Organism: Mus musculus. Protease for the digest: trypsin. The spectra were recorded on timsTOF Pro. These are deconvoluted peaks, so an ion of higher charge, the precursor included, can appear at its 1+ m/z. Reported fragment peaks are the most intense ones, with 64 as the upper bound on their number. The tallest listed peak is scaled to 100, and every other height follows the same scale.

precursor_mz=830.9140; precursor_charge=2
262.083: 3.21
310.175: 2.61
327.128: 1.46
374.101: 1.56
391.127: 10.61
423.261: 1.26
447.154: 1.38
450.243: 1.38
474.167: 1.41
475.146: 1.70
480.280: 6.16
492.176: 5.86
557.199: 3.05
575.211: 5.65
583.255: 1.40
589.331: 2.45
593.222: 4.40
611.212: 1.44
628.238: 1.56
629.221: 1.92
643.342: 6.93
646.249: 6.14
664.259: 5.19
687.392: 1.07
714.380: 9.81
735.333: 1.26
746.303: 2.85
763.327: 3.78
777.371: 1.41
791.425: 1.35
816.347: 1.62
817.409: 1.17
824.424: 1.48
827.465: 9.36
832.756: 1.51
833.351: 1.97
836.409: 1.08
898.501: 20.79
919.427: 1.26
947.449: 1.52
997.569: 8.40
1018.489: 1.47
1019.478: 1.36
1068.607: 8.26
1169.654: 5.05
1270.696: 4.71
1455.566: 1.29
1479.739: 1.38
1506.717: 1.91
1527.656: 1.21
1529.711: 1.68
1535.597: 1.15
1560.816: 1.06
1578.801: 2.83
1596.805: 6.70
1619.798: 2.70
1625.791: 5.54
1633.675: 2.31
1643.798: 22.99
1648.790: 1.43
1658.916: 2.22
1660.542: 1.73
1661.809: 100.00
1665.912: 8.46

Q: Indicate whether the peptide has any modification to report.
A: Yes, the following: oxidation on M1.

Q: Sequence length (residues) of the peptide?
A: Number of residues: 15.

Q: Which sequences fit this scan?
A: M[Oxidation]NETTAVALAYGIYK (99%)

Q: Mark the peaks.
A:
mz,ion
310.175,y2
423.261,y3
480.280,y4
643.342,y5
714.380,y6
827.465,y7
898.501,y8
997.569,y9
1068.607,y10
1169.654,y11
1270.696,y12
262.083,b2
391.127,b3
492.176,b4
593.222,b5
664.259,b6
763.327,b7
947.449,b9
1018.489,b10
327.128,b3-CH4SO
374.101,b3-NH3
474.167,b4-H2O
475.146,b4-NH3
575.211,b5-H2O
646.249,b6-H2O
746.303,b7-NH3
816.347,b8-H2O
735.333,a7

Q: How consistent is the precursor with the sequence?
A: By calculation the m/z is 830.9162, which means an error of -2.6 ppm.

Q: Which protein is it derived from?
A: Heat shock 70 kDa protein 4L (Hspa4l, P48722), residues 171 to 185; number of other genes with the same peptide: 1.

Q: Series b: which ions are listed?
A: b2, b3, b4, b5, b6, b7, b9 and b10.